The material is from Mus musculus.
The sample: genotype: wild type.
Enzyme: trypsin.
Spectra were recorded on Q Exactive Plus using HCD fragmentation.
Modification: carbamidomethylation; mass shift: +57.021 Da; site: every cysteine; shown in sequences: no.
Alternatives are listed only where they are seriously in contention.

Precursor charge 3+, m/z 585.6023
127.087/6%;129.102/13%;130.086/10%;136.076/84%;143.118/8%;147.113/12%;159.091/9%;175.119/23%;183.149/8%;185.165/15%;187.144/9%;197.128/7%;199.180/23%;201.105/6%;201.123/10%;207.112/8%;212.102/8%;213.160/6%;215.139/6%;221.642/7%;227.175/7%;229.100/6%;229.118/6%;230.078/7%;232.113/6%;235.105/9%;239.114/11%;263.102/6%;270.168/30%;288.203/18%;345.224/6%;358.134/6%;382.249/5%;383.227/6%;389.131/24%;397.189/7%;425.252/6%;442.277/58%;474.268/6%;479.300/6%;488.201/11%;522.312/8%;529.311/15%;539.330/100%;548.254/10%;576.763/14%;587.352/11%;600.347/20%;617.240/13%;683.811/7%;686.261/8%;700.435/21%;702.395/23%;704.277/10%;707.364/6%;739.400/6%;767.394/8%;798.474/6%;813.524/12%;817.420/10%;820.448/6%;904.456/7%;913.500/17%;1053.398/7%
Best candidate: PMCVESFSDYPPLGR
How sure: 99%
Chemical formula: C77H115N19O24S2
Calculated monoisotopic mass: 1753.7804 Da
Precursor mass error: +2.7 ppm
Share of listed intensity explained: 52%
Cleavages seen: 12 of 14
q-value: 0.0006
Organism: Mus musculus
Precursor neutral mass: 1753.785 Da
Residues whose order the peaks leave open: P1-M2, L13-G14
Annotation: y5 539.330, imm. Y 136.076, y4 442.277, y5++ 270.168, b3 389.131, y1 175.119, y6 702.395, b5 617.240, b4 488.201, int. VE-CO 201.123, y7 817.420, b6 704.277, b6-H2O 686.261, y8 904.456, b9 1053.398, y4++ 221.642, y3 345.224, y4-NH3 425.252, b2 229.100, a2 201.105, int. VE 229.118